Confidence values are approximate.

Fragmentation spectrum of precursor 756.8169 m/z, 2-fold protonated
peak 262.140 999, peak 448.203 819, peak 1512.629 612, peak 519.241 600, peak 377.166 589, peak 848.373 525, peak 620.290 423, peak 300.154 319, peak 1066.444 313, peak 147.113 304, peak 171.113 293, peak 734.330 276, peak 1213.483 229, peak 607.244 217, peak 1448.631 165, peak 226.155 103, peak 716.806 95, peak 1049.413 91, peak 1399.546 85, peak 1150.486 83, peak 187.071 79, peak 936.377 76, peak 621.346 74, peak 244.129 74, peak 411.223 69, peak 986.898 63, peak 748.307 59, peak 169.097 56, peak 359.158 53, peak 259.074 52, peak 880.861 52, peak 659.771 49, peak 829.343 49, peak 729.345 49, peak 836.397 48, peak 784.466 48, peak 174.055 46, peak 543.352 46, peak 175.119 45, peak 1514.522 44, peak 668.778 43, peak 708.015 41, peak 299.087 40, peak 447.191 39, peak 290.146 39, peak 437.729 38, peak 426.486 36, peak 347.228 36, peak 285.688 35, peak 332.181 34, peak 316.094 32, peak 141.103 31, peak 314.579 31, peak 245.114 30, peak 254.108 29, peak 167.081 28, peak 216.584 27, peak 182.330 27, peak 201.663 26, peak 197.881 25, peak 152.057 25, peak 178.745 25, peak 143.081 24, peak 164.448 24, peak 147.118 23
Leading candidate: LGEM(ox)W(diox)NNTAADDK
How sure: very likely, 90%
PTMs: oxidation on M4 and dioxidation on W5; Precursor mass error: -0.4 ppm; Bonds covered: 12 of 12; Neutral mass: 1511.619 Da
Assignments:
- 262.14: y2
- 448.20: y4
- 1512.63: parent
- 519.24: y5
- 377.17: y3
- 848.37: y8
- 620.29: y6
- 300.15: b3
- 1066.44: y9
- 147.11: y1
- 171.11: b2
- 734.33: y7
- 1213.48: y10
- 607.24: y10^2
- 1049.41: y9-NH3
- 1399.55: y12
- 187.07: internal GE
- 244.13: y2-H2O
- 748.31: parent-NH3^2
- 359.16: y3-H2O
- 829.34: b7-CH4SO
- 447.19: b4
- 245.11: y2-NH3
- 143.08: internal AA

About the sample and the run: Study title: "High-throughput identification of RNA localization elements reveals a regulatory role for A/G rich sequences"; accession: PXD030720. The sample comes from Mus musculus. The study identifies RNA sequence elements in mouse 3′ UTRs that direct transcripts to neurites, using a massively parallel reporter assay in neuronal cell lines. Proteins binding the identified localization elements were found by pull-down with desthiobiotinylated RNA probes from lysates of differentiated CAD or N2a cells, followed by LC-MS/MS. Sample conditions: material: RNA pull-down eluate from differentiated neuronal cell lysate; extract: desthiobiotinylated RNA affinity purification. Protein cleavage by trypsin. Recorded on Q Exactive HF. Charge deconvolution was applied to those fragments whose charge was readable.